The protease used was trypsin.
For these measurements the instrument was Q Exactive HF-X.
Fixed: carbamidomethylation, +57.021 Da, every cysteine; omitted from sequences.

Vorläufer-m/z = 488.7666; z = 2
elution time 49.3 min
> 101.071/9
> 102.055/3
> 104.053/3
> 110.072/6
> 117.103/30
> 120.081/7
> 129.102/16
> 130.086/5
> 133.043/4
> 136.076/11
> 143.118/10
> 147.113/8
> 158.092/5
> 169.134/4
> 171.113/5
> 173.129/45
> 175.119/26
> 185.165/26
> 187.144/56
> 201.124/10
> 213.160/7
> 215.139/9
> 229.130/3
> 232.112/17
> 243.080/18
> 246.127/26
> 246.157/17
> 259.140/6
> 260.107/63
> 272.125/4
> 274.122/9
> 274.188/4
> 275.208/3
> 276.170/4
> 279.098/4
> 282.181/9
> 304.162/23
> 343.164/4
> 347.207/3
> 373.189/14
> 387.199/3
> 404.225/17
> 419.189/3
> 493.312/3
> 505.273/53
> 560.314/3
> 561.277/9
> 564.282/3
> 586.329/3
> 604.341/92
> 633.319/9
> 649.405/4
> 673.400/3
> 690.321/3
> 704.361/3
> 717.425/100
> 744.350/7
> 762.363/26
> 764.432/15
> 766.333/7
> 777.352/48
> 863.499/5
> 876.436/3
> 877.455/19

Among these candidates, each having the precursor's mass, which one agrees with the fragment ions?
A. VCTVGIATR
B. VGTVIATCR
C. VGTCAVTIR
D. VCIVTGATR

Result: D, VCIVTGATR.

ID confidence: 99%
Labelled peaks:
ion	m/z
immonium C(cam)	133.043
y1-NH3	158.092
int. VT-CO	173.129
y1	175.119
int. IV-CO	185.165
int. VT	201.124
int. IV	213.160
a2	232.112
int. CI-CO	246.127
y2-NH3	259.140
b2	260.107
int. CI	274.122
y3	347.207
b3	373.189
y4-NH3	387.199
y4	404.225
y5	505.273
y6-H2O	586.329
y6	604.341
y7	717.425
y8	877.455